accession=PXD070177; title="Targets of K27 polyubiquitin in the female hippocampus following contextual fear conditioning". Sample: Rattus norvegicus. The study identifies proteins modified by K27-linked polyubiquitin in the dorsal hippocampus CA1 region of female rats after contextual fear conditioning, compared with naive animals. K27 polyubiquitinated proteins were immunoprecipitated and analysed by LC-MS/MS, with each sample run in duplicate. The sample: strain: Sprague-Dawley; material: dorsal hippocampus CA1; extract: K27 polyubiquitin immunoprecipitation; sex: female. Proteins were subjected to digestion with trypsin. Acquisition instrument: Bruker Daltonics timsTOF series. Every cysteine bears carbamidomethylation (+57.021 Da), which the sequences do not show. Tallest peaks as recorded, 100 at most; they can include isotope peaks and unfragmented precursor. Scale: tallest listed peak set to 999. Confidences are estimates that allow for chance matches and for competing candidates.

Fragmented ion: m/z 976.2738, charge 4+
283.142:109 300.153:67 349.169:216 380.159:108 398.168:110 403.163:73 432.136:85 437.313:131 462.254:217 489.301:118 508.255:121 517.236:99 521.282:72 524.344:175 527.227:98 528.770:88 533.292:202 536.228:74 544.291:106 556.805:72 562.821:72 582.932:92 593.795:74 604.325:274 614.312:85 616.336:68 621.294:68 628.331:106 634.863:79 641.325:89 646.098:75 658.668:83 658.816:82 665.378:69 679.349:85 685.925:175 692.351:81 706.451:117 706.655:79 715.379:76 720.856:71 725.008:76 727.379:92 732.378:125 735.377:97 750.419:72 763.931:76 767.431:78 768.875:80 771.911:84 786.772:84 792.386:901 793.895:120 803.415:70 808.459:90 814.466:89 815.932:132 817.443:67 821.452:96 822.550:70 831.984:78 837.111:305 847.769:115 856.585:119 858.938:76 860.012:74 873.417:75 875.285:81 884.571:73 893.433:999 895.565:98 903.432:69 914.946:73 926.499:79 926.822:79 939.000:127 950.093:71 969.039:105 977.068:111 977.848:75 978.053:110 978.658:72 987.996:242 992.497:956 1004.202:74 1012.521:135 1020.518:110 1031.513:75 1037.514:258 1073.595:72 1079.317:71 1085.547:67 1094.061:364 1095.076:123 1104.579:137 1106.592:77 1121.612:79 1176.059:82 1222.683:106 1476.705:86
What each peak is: 349.169 y3 +DSK, 462.254 y4 +L, 533.292 y5 +A, 604.325 y6 +A, 792.386 y8 +GM, 893.433 y9 +T, 992.497 y10 +V, 398.168 b3 +YFS, 544.291 y11-18(2+), 380.159 b3-18, 527.227 b4-18, 283.142 a2, 300.153 GEL internal, 524.344 PLIIS internal, 641.325 PGELLM internal
Likeliest peptide: YFSFPGELLMRMLQM(+15.99)LVLPLIISSLVTGMAALDSK with an M+1 precursor (0.15); else YFSFPGELLMRMLQ(+0.98)M(+15.99)LVLPLIISSLVTGMAALDSK (0.10)
Neutral mass: 3901.066 Da (M+1 peak)